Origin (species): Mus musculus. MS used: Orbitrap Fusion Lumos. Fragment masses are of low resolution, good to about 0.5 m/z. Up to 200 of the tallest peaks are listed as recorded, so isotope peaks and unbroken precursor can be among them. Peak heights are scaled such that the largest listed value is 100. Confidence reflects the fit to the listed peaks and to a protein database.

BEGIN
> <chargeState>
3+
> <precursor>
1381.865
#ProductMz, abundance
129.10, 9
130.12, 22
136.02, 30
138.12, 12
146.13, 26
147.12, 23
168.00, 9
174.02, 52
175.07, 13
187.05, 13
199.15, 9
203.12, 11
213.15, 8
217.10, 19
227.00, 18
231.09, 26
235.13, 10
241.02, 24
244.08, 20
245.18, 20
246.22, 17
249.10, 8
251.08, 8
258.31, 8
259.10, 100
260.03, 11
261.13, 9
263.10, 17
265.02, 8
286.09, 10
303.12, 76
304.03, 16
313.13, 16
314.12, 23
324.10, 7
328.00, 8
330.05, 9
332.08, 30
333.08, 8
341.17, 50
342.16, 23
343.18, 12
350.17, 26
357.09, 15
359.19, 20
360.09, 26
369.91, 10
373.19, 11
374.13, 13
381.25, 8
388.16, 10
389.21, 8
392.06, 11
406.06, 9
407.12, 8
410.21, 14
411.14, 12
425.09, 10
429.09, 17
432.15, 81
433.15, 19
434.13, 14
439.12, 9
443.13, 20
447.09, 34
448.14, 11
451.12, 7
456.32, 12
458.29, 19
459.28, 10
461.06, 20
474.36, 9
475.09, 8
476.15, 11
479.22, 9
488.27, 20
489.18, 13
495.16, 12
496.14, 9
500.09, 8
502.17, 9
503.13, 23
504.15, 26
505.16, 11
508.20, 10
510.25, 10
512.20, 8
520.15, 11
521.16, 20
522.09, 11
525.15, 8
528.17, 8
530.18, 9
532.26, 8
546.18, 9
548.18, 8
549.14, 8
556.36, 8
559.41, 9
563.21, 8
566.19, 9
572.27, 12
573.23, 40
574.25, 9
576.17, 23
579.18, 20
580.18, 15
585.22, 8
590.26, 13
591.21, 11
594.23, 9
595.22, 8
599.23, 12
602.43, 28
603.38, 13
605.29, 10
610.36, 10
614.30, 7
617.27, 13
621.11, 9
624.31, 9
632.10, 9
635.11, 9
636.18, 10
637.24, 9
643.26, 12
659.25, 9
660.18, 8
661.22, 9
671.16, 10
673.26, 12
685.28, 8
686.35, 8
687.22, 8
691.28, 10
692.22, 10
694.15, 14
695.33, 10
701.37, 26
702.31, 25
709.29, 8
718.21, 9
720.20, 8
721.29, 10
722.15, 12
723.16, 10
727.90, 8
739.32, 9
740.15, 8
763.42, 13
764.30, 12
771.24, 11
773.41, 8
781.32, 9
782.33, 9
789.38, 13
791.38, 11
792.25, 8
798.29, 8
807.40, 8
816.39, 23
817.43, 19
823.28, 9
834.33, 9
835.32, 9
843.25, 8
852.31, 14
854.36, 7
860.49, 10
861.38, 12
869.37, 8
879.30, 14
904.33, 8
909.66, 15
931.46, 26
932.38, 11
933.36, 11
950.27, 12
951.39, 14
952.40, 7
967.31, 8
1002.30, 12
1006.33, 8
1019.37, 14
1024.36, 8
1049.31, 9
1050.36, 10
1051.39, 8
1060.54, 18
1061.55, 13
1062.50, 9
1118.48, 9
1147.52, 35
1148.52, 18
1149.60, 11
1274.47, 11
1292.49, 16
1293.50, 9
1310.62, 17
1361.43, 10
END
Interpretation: (+42.01)-MEEFDSEDFSTSDEDEDYLPS(+79.97)GGEYSEDDVNELVK
Posterior probability: 45%
Next best: (+42.01)-MEEFDS(+79.97)EDFSTSDEDEDYLPSGGEYSEDDVNELVK (30%); (+42.01)-MEEFDSEDFS(+79.97)TSDEDEDYLPSGGEYSEDDVNELVK (10%); (+42.01)-MEEFDSEDFSTS(+79.97)DEDEDYLPSGGEYSEDDVNELVK (5%)
Protein match: Craniofacial development protein 1 (Cfdp1, O88271) | Position in protein: 1-35 | Species: Mus musculus
Labelled peaks under the best match: 129.10 [y1-H2O], 130.12 [y1-NH3], 136.02 [imm. Y], 147.12 [y1], 174.02 [b1], 303.12 [b2], 341.17 [y3-H2O], 359.19 [y3], 432.15 [b3], 433.15 [b3 iso1], 488.27 [y4], 579.18 [b4], 602.43 [y5], 603.38 [y5 iso1], 694.15 [b5], 701.37 [y6], 781.32 [b6], 816.39 [y7], 931.46 [y8], 932.38 [y8 iso1], 1060.54 [y9], 1061.55 [y9 iso1], 1147.52 [y10], 1148.52 [y10 iso1], 1310.62 [y11]